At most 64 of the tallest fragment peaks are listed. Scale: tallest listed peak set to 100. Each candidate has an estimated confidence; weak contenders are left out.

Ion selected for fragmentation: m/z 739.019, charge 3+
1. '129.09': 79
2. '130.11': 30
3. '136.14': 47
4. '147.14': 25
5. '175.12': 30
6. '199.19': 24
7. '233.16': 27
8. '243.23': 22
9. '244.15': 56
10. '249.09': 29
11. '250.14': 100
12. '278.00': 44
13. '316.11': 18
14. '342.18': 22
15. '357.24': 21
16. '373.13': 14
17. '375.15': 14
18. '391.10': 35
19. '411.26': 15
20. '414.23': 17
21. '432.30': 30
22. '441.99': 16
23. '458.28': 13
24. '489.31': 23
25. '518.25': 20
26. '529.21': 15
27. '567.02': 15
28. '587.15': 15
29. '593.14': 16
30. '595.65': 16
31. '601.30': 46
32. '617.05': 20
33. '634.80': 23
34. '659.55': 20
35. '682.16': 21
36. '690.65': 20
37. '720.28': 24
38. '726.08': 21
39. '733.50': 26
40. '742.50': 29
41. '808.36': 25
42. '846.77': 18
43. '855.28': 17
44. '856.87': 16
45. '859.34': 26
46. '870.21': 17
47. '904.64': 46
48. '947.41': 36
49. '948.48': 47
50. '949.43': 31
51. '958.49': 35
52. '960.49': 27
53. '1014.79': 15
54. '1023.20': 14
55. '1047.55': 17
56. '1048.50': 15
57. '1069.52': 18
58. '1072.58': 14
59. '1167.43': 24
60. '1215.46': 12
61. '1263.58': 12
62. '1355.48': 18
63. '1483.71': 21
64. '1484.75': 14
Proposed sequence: NYIQNVQSTSQSHSFSYPK
Confidence in the match: 99%
PTMs: none | Chemical formula: C97H143N27O33 | Calculated monoisotopic mass: 2214.0342 Da | Backbone bonds with an ion: 10 of 18 | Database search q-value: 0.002 | Measured neutral mass: 2214.035 Da
Fragment assignments:
1. '129.09': 79 <y1-18>
2. '130.11': 30 <?>
3. '136.14': 47 <imm Y>
4. '147.14': 25 <y1>
5. '175.12': 30 <?>
6. '199.19': 24 <?>
7. '233.16': 27 <?>
8. '243.23': 22 <?>
9. '244.15': 56 <y2>
10. '249.09': 29 <?>
11. '250.14': 100 <a2>
12. '278.00': 44 <b2>
13. '316.11': 18 <?>
14. '342.18': 22 <?>
15. '357.24': 21 <?>
16. '373.13': 14 <b3-18>
17. '375.15': 14 <?>
18. '391.10': 35 <b3>
19. '411.26': 15 <?>
20. '414.23': 17 <?>
21. '432.30': 30 <?>
22. '441.99': 16 <?>
23. '458.28': 13 <?>
24. '489.31': 23 <?>
25. '518.25': 20 <?>
26. '529.21': 15 <?>
27. '567.02': 15 <?>
28. '587.15': 15 <?>
29. '593.14': 16 <?>
30. '595.65': 16 <?>
31. '601.30': 46 <?>
32. '617.05': 20 <?>
33. '634.80': 23 <y11^2+>
34. '659.55': 20 <?>
35. '682.16': 21 <?>
36. '690.65': 20 <?>
37. '720.28': 24 <?>
38. '726.08': 21 <?>
39. '733.50': 26 <?>
40. '742.50': 29 <y13^2+>
41. '808.36': 25 <?>
42. '846.77': 18 <?>
43. '855.28': 17 <?>
44. '856.87': 16 <?>
45. '859.34': 26 <?>
46. '870.21': 17 <?>
47. '904.64': 46 <b16^2+>
48. '947.41': 36 <b8>
49. '948.48': 47 <?>
50. '949.43': 31 <?>
51. '958.49': 35 <?>
52. '960.49': 27 <y17-18^2+>
53. '1014.79': 15 <?>
54. '1023.20': 14 <?>
55. '1047.55': 17 <?>
56. '1048.50': 15 <?>
57. '1069.52': 18 <?>
58. '1072.58': 14 <?>
59. '1167.43': 24 <y10>
60. '1215.46': 12 <?>
61. '1263.58': 12 <b11>
62. '1355.48': 18 <y12>
63. '1483.71': 21 <y13>
64. '1484.75': 14 <y13 M+1>

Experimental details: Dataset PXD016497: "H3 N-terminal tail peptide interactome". Sampled organism(s): Xenopus laevis. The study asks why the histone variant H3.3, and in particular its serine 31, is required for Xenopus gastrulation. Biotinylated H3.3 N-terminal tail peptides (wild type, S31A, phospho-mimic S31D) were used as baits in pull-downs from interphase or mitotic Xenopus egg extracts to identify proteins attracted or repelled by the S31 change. Conditions of this sample: material: egg extract; extract: biotinylated H3.3 N-terminal tail peptide pull-down, streptavidin beads. The peptides result from digestion with trypsin. Setup: Orbitrap Fusion, HCD. Fragment m/z values are accurate only to about 0.5.